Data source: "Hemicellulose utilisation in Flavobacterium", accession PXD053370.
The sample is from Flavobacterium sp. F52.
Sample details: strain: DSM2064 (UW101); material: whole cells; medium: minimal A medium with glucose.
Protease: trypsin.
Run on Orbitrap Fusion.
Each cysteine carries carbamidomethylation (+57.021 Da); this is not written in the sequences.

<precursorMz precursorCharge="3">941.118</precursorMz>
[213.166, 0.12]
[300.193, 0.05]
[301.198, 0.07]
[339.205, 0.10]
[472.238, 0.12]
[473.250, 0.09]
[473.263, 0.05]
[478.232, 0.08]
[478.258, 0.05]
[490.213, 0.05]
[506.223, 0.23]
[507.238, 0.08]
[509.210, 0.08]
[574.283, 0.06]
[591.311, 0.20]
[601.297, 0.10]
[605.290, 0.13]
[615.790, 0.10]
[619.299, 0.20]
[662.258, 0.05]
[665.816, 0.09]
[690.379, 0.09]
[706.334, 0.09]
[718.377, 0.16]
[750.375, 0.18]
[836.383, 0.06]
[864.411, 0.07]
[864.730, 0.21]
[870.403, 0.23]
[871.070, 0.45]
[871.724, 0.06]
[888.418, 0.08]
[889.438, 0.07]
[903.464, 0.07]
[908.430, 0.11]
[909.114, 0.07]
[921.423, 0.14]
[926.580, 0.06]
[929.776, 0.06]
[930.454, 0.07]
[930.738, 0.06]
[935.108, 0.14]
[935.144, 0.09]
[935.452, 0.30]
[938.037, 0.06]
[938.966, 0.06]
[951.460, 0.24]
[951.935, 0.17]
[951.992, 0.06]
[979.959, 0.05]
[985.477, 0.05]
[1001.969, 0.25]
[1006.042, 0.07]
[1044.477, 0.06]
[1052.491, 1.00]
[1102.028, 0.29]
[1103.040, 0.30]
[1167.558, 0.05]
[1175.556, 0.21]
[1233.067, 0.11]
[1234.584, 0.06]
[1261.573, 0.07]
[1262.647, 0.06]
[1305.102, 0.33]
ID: VISGDFVTTEDGTGIVHTAPTFGADDAK
Match probability: 0.90
Modifications: none
Elemental formula: C123H189N31O45
Share of listed intensity explained: 54%
Bond coverage: 11 of 27
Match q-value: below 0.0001
Observed mass: 2820.332 Da
Order not shown by the fragments: V1-I2, E10-T13, G14-V16, H17-A19, P20-K28
Annotation: 300.193 -> b(3), 339.205 -> b(4)-18, 472.238 -> b(5), 591.311 -> a(6), 601.297 -> b(6)-18, 615.790 -> y(12)^2+, 619.299 -> b(6), 690.379 -> a(7), 718.377 -> b(7), 750.375 -> y(15)^2+, 870.403 -> y(26)^3+, 921.423 -> y(9), 935.108 -> p-18^3+, 935.452 -> p-17^3+, 951.460 -> y(19)^2+, 1001.969 -> y(20)^2+, 1052.491 -> y(21)^2+, 1102.028 -> y(22)^2+, 1175.556 -> y(23)^2+, 1233.067 -> y(24)^2+, 1261.573 -> y(25)^2+, 1305.102 -> y(26)^2+